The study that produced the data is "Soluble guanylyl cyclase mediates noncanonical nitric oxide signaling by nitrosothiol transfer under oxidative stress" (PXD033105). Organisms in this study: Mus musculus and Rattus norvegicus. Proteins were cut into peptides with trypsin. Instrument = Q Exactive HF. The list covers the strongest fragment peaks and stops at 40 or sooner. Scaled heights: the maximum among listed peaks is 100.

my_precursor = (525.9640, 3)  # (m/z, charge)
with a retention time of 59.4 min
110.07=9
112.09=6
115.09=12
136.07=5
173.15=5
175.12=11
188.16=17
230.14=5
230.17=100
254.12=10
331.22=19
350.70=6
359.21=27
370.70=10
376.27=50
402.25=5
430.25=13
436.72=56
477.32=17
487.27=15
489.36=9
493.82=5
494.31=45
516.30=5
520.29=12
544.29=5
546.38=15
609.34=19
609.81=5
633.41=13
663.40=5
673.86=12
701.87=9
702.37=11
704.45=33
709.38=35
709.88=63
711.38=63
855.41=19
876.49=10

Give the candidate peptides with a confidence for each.
- [TMT6plex]-EAGGRGDASGLK[TMT6plex] (near certain, 99%)

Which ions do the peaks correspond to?
- 230.17: tag ion
- 436.72: b7++
- 376.27: y1
- 704.45: y5
- 359.21: b1
- 609.34: y11++
- 331.22: a1
- 855.41: b7-NH3
- 487.27: b3
- 546.38: y3
- 633.41: y4
- 430.25: b2
- 370.70: b6-NH3++
- 876.49: y7
- 489.36: y2
- 350.70: b5++
- 112.09: immonium R-NH3
- 544.29: b4
- 516.30: a4
- 402.25: a2

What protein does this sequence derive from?
Mitochondrial import receptor subunit TOM70 (Tomm70, Q9CZW5, Mus musculus), residues 70 to 81; it is shared, with other genes numbering 3.